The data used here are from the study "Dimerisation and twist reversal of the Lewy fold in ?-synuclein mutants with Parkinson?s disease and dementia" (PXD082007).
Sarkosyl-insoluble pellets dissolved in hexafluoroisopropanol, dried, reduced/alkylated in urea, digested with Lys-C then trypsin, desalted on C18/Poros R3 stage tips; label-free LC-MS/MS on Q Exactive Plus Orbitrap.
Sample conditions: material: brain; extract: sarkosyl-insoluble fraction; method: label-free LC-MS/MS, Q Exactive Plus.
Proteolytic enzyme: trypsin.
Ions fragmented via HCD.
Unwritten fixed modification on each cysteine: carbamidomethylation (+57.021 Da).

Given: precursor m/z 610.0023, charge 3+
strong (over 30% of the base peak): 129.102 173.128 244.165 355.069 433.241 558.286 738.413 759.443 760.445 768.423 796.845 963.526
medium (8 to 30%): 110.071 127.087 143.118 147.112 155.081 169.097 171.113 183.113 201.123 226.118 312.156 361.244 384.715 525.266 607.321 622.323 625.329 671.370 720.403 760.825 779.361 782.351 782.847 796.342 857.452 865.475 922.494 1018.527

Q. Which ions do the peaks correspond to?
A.
147.112 y1 +K
244.165 y2 +P
558.286 y6
671.370 y7 +L
768.423 y8 +P
384.715 y8^2
865.475 y9 +P
433.241 y9^2
922.494 y10 +G
201.123 b2 +VT
625.329 b6
738.413 b7 +L
963.526 b10 +PAG
129.102 y1-H2O
183.113 b2-H2O
607.321 b6-H2O
720.403 b7-H2O
173.128 a2
127.087 internal GP-CO
143.118 internal LG-CO
155.081 internal GP
169.097 internal PA
171.113 internal LG
226.118 internal PAG
525.266 internal PLGAGE
110.071 immonium H

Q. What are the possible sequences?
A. VTTHSVLPAGPPLGAGEPK
Posterior probability: 0.99

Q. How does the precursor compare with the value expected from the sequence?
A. Theoretical m/z 610.0036; mass error -2.2 ppm.

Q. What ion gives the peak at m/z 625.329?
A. The annotation at m/z 625.329 is b6, which stands for the first 6 residues (VTTHSV), charge 1+.

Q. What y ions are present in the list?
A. y1, y2, y6, y7, y8, y9 and y10.